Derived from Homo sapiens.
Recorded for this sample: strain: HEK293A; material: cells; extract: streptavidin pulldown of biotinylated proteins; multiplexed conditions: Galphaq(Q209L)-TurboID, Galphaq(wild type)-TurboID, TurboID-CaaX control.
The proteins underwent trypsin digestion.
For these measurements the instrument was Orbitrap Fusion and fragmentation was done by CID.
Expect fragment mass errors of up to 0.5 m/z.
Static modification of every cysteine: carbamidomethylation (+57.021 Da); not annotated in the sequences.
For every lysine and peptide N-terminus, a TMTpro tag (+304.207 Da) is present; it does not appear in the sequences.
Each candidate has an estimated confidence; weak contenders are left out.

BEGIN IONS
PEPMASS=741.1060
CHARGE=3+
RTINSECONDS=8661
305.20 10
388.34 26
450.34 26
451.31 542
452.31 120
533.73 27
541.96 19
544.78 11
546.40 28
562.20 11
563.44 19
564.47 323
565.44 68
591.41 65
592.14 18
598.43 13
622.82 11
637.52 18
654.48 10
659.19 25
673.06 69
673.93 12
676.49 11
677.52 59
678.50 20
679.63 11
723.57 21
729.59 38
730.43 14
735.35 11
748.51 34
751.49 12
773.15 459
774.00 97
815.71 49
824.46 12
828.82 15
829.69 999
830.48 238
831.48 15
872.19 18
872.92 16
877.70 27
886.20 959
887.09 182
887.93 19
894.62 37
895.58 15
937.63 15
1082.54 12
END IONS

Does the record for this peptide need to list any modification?
Negative.

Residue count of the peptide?
Length: 14 residues.

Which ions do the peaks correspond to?
y(1) +K (451.31), y(2) +L (564.47), y(3) +L (677.52), y(4) +A (748.51), b(7)^2+ (533.73), b(8)^2+ +D (591.41), b(9)^2+ +Y (673.06), b(11)^2+ +EA (773.15), b(12)^2+ +L (829.69), b(13)^2+ +L (886.20), y(2)-H2O (546.40), y(1) 13C (452.31), y(2) 13C (565.44), y(3) 13C (678.50)

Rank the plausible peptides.
1. HVLGLIEDYEALLK, confident

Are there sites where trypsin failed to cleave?
None were missed.